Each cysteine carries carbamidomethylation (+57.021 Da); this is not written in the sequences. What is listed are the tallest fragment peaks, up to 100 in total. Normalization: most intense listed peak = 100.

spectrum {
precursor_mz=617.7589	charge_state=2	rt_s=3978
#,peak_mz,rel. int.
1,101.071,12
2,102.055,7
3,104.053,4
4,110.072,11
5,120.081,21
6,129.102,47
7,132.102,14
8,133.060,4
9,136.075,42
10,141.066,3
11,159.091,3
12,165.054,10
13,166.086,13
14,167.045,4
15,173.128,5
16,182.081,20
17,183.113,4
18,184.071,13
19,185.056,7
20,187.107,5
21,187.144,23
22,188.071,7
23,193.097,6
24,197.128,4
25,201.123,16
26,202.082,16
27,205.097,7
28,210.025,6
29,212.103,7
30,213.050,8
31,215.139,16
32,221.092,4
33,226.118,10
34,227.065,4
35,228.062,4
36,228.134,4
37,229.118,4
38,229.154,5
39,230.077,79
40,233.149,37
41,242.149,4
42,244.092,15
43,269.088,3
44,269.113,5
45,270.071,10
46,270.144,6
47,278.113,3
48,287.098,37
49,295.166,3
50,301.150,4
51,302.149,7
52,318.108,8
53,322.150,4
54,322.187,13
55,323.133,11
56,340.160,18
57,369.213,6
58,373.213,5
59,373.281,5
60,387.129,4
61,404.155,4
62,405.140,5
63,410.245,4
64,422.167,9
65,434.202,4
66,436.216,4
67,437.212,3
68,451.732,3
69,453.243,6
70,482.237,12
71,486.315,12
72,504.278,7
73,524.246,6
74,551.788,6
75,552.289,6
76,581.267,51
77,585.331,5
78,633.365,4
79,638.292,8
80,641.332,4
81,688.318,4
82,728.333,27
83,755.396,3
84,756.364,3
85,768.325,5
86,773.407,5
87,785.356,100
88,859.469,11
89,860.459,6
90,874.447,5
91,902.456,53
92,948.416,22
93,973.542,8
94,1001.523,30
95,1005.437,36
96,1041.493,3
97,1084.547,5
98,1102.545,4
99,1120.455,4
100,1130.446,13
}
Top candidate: NDGYGFGSDRF - 0.99
PTMs: none; Theoretical neutral mass: 1233.5051 Da; Precursor mass error: -1.5 ppm; Backbone bonds with an ion: 10 of 10; Neutral mass: 1233.503 Da
Assignments: 120.081 imm(F) | 136.075 imm(Y) | 166.086 y1 | 193.097 int(GY-28) | 202.082 a2 | 205.097 int(GF) | 213.050 b2-17 | 221.092 int(GY) | 230.077 b2 | 269.088 b3-18 | 270.071 b3-17 | 278.113 int(GYG) | 287.098 b3 | 322.187 y2 | 437.212 y3 | 524.246 y4 | 581.267 y5 | 728.333 y6 | 768.325 y7-17 | 785.356 y7 | 948.416 y8 | 1005.437 y9 | 1120.455 y10

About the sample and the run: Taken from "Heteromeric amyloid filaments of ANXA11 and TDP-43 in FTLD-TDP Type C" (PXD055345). The sample material stems from Homo sapiens. Sarkosyl-insoluble filaments were extracted from cortex of individuals with FTLD-TDP Type C and analysed by chymotryptic peptide mass spectrometry. The aim was to identify the proteins that make up the filaments, including ANXA11 together with TDP-43. Runs are STAGE-tip peptide fractions from two individuals. The sample: material: prefrontal cortex, sarkosyl-insoluble filament extract; clinical group: FTLD-TDP type C; extract: sarkosyl-insoluble, chymotrypsin digest; fraction: 2. Digestion: chymotrypsin. The measurements used Q Exactive Plus as the mass spectrometer and HCD for fragmentation.